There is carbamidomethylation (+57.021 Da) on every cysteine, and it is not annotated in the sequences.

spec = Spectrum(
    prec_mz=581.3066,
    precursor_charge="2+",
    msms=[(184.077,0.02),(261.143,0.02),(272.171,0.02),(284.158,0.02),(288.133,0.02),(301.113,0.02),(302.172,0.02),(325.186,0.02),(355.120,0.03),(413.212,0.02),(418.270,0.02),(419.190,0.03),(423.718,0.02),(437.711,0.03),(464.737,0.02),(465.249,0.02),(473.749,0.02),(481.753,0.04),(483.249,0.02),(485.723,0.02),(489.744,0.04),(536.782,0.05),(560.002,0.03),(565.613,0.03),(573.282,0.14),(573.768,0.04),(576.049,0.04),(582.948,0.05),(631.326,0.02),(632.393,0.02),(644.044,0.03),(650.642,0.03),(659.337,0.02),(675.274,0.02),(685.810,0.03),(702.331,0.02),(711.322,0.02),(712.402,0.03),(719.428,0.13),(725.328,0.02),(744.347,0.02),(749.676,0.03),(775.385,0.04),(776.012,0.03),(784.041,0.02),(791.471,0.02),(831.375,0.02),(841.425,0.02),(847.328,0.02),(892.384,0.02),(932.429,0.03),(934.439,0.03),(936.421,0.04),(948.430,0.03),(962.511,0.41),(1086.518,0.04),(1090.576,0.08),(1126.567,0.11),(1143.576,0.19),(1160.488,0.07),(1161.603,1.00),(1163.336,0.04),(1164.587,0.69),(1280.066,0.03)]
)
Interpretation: AQGDASK[hydroxyisobutyryl]VTAK
Certainty: 80%
Other possibilities: AQGDASKVTAK[hydroxyisobutyryl], 5%
Same sequence; the site is what is uncertain.
From protein: Filamin-B (Flnb, Q80X90)
Position in protein: 350-360
Observed mass: 1160.599 Da
Fragment ions (best match): precursor at 1161.603, y9 at 962.511, y6 at 719.428, y10 at 1090.576, y10-H2O²⁺ at 536.782, y9²⁺ at 481.753, b4-NH3 at 355.120, b7 at 744.347, b8-H2O²⁺ at 413.212, y3-NH3 at 302.172, y5 at 632.393, y4 at 418.270

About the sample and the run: The biological material was derived from Mus musculus. Recorded for this sample: material: kidney. The sample was digested using trypsin. Measurements were performed with timsTOF Pro as the instrument. Multiply charged fragments may be listed at their singly charged m/z, since the data were charge-deconvoluted.